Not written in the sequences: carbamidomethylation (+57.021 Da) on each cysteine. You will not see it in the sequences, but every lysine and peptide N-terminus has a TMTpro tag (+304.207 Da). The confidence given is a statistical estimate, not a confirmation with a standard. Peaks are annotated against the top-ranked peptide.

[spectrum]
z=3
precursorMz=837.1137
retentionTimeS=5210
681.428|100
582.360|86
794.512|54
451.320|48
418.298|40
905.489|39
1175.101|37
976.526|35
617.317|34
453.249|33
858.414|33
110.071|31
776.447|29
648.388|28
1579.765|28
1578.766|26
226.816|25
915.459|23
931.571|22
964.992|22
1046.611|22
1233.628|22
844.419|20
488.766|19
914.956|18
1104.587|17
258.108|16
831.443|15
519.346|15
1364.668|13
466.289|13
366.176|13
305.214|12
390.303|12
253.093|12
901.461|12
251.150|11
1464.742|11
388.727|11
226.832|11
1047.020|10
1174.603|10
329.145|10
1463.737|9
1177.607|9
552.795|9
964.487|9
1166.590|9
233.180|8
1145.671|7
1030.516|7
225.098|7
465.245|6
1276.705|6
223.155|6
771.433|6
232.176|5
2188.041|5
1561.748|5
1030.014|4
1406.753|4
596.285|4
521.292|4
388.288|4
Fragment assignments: 110.071 Imm-H | 223.155 int. HL-CO | 225.098 int. DH-CO | 251.150 int. HL | 253.093 int. DH | 258.108 int. EQ | 305.214 tag ion | 329.145 int. QEA | 366.176 int. DHL | 390.303 a1 | 418.298 b1 | 451.320 y1 | 465.245 int. VDHL | 466.289 y5 2+ | 519.346 b2 | 582.360 y2 | 648.388 b3 | 681.428 y3 | 776.447 b4 | 794.512 y4 | 831.443 precursor-NH3 3+ | 858.414 b12 2+ | 905.489 b5 | 914.956 b13 2+ | 915.459 b13 2+ 13C | 931.571 y5 | 964.487 b14 2+ | 976.526 b6 | 1030.014 b15 2+ | 1030.516 b15 2+ 13C | 1104.587 b7 | 1145.671 y7 | 1233.628 b8 | 1276.705 y8 | 1364.668 b9 | 1463.737 b10 | 1464.742 b10 13C | 1561.748 b11-NH3 | 1578.766 b11 | 1579.765 b11 13C
Top hit: ITEQEAQEMVDHLVMK - 99%
Chemical formula: C96[13C]14H183N23[15N]4O34S2
Monoisotopic mass: 2508.3213 Da
Matched intensity: 73%
Cleavages seen: 15 of 15
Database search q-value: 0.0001
Neutral mass: 2508.319 Da

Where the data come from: Proteins were cut into peptides with trypsin. Run on Orbitrap Fusion Lumos.